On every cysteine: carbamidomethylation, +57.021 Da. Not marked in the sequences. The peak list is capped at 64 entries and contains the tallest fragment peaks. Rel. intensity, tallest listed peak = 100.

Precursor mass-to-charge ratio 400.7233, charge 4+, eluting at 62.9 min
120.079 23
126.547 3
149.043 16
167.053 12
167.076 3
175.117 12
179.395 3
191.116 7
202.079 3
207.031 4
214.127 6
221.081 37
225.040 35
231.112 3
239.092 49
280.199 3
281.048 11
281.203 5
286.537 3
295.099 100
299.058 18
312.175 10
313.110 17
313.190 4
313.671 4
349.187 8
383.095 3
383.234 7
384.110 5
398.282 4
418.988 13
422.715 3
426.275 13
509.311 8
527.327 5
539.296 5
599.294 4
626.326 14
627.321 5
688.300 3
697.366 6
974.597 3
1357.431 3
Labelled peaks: [(175.117, "y1 +R"), (312.175, "y2 +H"), (539.296, "y4 +NI"), (626.326, "y5 +S"), (313.671, "y5 2+"), (697.366, "y6 +A"), (349.187, "y6 2+"), (422.715, "y7 2+ +F"), (214.127, "b2 +GR"), (313.190, "b3 +V"), (426.275, "b4 +I"), (527.327, "b5 +T"), (509.311, "b5-H2O"), (398.282, "a4"), (120.079, "imm(F)")]
Best match: GRVITTQFASNIHR 0.99
Mods: none
Calculated monoisotopic mass: 1598.8641 Da
Error: -0.0 ppm
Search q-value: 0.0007
Precursor neutral mass: 1598.864 Da

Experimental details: Experimental condition: organism: Nicotiana benthamiana. Peptides were produced with trypsin as the protease. Note that the data were acquired on Orbitrap Exploris 480 with HCD fragmentation.